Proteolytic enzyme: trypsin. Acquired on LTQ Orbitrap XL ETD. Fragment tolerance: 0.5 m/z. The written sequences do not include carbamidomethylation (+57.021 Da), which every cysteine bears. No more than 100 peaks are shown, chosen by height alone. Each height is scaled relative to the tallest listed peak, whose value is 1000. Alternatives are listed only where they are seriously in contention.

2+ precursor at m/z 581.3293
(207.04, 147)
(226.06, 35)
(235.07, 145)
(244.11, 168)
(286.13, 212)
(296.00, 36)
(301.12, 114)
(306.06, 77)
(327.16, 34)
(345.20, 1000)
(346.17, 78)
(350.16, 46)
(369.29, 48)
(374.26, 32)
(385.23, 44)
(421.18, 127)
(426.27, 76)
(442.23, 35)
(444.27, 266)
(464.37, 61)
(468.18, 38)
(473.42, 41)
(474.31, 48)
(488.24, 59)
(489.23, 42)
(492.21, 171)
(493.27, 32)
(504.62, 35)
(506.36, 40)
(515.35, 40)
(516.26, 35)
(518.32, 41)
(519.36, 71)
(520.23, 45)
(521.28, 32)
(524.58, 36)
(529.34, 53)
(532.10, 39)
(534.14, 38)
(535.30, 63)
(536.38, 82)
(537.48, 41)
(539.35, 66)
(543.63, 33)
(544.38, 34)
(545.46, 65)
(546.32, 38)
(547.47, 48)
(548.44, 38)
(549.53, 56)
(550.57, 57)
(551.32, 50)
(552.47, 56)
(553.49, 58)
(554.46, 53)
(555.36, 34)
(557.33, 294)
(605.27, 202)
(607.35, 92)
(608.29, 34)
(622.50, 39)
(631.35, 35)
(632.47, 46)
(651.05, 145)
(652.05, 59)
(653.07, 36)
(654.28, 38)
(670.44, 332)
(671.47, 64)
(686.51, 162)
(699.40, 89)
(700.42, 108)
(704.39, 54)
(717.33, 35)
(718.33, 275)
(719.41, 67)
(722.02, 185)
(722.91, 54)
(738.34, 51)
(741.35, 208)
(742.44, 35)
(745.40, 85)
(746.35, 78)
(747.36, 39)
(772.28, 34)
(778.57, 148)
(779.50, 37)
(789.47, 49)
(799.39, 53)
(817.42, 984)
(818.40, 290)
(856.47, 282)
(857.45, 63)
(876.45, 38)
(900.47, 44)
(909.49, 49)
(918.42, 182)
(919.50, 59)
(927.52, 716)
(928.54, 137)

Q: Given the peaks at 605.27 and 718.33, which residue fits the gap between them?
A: That is a gap of 113.06, so it matches leucine or isoleucine (L/I) (residue mass 113.08).

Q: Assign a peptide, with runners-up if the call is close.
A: AYADAILVTPK (prob. 99%)

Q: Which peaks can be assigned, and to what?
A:
- a2, 207.04
- b2, 235.07
- y2, 244.11
- b3, 306.06
- y3, 345.20
- b4, 421.18
- y4-18, 426.27
- y4, 444.27
- b5, 492.21
- b5 13C, 493.27
- y5-18, 539.35
- y5, 557.33
- b6, 605.27
- y6, 670.44
- y6 13C, 671.47
- b7-18, 700.42
- b7, 718.33
- b7 13C, 719.41
- y7, 741.35
- y7 13C, 742.44
- b8-18, 799.39
- b8, 817.42
- b8 13C, 818.40
- y8, 856.47
- y8 13C, 857.45
- b9-18, 900.47
- y9-18, 909.49
- b9, 918.42
- b9 13C, 919.50
- y9, 927.52
- y9 13C, 928.54

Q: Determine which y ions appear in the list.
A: y2, y3, y4, y5, y6, y7, y8 and y9.

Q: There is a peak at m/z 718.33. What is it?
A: m/z 718.33 corresponds to b7, i.e. the first 7 residues (AYADAIL), charge 1+.

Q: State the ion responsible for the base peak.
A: The ion at m/z 345.20 is y3, corresponding to the last 3 residues (TPK), charge 1+.

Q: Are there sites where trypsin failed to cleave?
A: Missed cleavages: none.